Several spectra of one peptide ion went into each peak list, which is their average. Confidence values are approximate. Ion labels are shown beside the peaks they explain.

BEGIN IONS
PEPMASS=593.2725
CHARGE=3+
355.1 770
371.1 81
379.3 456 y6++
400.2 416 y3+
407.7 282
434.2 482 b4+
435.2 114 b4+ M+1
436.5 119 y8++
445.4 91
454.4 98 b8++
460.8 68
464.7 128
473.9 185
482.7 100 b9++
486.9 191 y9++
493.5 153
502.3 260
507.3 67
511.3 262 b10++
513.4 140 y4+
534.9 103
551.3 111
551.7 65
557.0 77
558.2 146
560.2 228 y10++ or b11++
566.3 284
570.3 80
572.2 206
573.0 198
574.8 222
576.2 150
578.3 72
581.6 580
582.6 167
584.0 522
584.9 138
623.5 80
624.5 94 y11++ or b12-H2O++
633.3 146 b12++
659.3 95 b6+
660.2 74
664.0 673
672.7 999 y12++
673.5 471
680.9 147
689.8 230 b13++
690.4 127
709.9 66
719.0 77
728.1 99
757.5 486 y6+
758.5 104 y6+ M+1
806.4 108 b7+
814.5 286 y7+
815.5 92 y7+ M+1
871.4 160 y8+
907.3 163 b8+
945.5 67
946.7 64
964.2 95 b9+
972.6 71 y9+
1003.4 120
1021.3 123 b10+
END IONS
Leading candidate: TGM(ox)QPQM(ox)TGGPM(ox)LPQR (prob. 0.99)
Mods: oxidation on M3, oxidation on M7 and oxidation on M12
Elemental formula: C71H120N22O25S3
Bond coverage: 8 of 15
Protein: Actin cytoskeleton-regulatory complex protein pan1 (pan1, Q10172)
Position in protein: 744-759
Species: Schizosaccharomyces pombe
Residues the ladder does not order: T1-Q4, P5-Q6, P11-M12, P14-R16

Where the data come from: The biological source of the sample is Schizosaccharomyces pombe. The experiment used CID for fragmentation. Low-resolution MS/MS; allow 0.5 m/z on fragment masses.